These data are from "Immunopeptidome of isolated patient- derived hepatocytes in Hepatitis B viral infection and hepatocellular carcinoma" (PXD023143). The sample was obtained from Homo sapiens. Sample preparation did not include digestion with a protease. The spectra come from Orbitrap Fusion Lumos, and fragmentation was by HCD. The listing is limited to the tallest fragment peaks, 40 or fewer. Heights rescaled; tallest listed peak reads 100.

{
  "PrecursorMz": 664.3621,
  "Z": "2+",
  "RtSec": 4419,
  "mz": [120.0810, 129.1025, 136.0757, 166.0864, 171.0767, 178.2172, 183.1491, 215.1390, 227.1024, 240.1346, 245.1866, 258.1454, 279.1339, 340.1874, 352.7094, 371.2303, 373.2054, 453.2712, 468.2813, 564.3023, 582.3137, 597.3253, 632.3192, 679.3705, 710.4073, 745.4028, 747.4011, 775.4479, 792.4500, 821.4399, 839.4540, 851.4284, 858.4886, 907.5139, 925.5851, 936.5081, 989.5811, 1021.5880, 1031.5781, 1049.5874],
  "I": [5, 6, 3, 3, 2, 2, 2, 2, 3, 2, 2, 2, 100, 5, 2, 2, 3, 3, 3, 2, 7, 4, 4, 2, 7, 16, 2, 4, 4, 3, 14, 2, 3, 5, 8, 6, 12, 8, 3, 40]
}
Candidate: KEPELLEPIPY [0.99]
Error: +1.9 ppm
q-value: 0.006
Organism: Homo sapiens
Observed mass: 1326.710 Da
Stretches of unproven order: K1-E2, P3-L5, P10-Y11
Peak identities: 279.1339 y2, 1049.5874 b9, 839.4540 b7, 1021.5880 a9, 582.3137 int. PELLE, 710.4073 b6, 936.5081 b8, 340.1874 int. PEL, 597.3253 b5, 453.2712 int. PELL, 136.0757 immonium Y, 1031.5781 b9-18, 227.1024 int. EP, 821.4399 b7-18, 240.1346 b2-18, 679.3705 int. PELLEP, 258.1454 b2